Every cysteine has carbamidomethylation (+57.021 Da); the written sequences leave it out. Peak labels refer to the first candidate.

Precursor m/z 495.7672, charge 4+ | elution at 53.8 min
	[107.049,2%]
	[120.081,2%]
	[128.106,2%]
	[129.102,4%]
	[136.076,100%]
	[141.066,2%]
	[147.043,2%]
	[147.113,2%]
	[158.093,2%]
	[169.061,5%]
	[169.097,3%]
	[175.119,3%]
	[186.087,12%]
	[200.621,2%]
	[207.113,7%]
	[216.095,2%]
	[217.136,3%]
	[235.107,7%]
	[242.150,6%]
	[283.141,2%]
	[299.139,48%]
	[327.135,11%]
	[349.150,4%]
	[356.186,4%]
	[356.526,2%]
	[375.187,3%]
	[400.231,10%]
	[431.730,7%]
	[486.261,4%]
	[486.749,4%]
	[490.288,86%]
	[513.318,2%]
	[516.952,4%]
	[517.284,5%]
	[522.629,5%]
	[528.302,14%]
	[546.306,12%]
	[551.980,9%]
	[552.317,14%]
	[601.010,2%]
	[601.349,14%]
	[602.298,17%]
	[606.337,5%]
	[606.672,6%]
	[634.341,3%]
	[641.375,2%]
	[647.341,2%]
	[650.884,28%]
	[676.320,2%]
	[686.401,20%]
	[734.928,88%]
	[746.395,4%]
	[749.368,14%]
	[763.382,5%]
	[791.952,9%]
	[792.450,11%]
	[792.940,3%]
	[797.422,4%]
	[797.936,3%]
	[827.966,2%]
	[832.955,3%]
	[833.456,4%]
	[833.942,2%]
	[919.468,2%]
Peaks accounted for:
136.08  immonium Y
158.09  y1-NH3+
169.10  internal PA
175.12  y1+
186.09  internal AN
200.62  y3++
207.11  internal YA-CO
235.11  internal YA
242.15  internal QI
283.14  internal ANP
299.14  a2+
327.14  b2+
349.15  internal YAN
400.23  y3+
490.29  y13+++
513.32  y4+
528.30  y14+++
551.98  y15+++
552.32  y15+++ M+1
601.35  y10++
606.34  y16+++
606.67  y16+++ M+1
641.38  y5+
650.88  y11++
686.40  y12++
734.93  y13++
791.95  y14++
792.45  y14++ M+1
Peptide matches:
1. YYANPAVVRPHAQIPQR: 0.99
Modifications: none; Monoisotopic mass: 1979.0490 Da; Precursor mass error: -4.7 ppm; Source protein: Kappa-casein (CSN3, P07498); Location: 80-96; Observed mass: 1979.040 Da; Order not fixed by the main ion series: V8-A12, P15-Q16

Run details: The sample is from Homo sapiens. Ion dissociation was performed by HCD.